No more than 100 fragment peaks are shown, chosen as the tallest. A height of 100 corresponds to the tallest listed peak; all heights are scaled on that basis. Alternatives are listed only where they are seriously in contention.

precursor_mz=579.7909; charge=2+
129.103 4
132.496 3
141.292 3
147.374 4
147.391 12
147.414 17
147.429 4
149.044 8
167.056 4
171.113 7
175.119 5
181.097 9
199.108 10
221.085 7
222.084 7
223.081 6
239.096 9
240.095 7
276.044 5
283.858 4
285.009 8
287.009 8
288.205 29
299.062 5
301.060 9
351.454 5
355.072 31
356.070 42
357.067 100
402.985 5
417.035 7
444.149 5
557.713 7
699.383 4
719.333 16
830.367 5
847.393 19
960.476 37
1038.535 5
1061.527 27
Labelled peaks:
a2 171.113
y1 175.119
b2-H2O 181.097
b2 199.108
y2 288.205
y6 719.333
y7-NH3 830.367
y7 847.393
y8 960.476
y9 1061.527
Possible sequences: {"PTLQNDSDLR": 0.99}
PTMs: none; Formula: C47H79N15O19; Calculated mass: 1157.5677 Da; Share of listed intensity explained: 32%; Cleavages seen: 6 of 9; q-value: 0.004; Precursor neutral mass: 1157.567 Da

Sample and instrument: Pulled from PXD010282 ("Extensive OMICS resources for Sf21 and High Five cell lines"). Organisms in this study: Spodoptera frugiperda and Trichoplusia ni. Sample details: strain: High Five; material: cells; extract: tryptic peptides, high pH reversed-phase prefractionated; method: MaxQuant Andromeda peak list, HCD FTMS. Enzymatic digestion was performed using trypsin. Processing: isotope clusters collapsed and converted to charge 1; other peaks left as measured.